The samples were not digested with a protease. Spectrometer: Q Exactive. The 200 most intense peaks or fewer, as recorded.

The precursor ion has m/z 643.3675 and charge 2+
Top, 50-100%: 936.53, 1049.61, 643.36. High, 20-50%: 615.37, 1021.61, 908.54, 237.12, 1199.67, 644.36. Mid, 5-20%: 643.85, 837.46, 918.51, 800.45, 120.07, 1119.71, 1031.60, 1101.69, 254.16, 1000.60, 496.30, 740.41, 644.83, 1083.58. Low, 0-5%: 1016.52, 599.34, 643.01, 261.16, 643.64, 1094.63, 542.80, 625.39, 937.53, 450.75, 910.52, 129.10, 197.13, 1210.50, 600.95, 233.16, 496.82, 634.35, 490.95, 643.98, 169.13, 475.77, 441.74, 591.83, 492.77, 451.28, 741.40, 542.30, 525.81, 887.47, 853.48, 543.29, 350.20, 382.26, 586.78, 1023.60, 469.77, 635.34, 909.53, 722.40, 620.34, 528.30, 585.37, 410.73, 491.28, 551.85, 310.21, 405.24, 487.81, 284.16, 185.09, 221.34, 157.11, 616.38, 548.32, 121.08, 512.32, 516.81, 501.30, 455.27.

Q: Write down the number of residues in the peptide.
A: Residue count: 12.

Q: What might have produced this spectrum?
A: RPKPSSSPVIFA [99%]

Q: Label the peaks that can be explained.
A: 936.53 [b(9)], 1049.61 [b(10)], 1021.61 [a(10)], 237.12 [y(2)], 837.46 [b(8)], 918.51 [b(9)-H2O], 1031.60 [b(10)-H2O], 254.16 [b(2)], 740.41 [b(7)], 261.16 [internal-IF], 937.53 [b(9) isotope], 197.13 [internal-PV], 233.16 [internal-IF-CO], 634.35 [parent-H2O^2+], 169.13 [internal-PV-CO], 350.20 [y(3)], 382.26 [b(3)], 722.40 [b(7)-H2O], 310.21 [internal-PVI], 284.16 [internal-SPV], 185.09 [internal-PS], 548.32 [b(5)-H2O]

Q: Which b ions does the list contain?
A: b2, b3, b7, b8, b9 and b10.

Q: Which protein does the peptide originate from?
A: Poly(rC)-binding protein 2 (PCBP2, Q15366), residues 183 to 194.

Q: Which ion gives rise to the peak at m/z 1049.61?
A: m/z 1049.61 = b(10); the first 10 residues (RPKPSSSPVI), charge 1+.